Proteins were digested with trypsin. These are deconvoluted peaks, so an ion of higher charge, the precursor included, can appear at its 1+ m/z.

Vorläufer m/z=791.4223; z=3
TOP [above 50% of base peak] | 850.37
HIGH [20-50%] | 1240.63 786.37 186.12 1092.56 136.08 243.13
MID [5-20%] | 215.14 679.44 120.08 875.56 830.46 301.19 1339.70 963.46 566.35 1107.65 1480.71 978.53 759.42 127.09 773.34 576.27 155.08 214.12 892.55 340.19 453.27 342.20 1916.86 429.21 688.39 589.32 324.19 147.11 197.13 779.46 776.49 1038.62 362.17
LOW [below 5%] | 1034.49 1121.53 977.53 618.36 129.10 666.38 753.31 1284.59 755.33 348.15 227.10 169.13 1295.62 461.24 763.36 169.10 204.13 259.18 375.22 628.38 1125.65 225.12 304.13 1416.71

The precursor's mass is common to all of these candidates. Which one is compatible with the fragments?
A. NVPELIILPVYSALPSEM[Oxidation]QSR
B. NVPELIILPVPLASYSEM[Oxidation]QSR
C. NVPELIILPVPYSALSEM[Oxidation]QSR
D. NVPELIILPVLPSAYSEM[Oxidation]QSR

Pick A, NVPELIILPVYSALPSEM[Oxidation]QSR. Matches among the b and y ions: 11 for A, 7 for B, 7 for C and 7 for D.

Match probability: 99%
Annotation: y6+ 753.31 | y7+ 850.37 | y8+ 963.46 | y9+ 1034.49 | y10+ 1121.53 | y11+ 1284.59 | y13+ 1480.71 | b2+ 214.12 | b6+ 666.38 | b7+ 779.46 | b8+ 892.55 | y7-CH4SO+ 786.37 | y13-CH4SO+ 1416.71 | a2+ 186.12 | internal PEL 340.19 | internal PELI 453.27 | internal PELII 566.35 | internal PELIIL 679.44 | Y immonium 136.08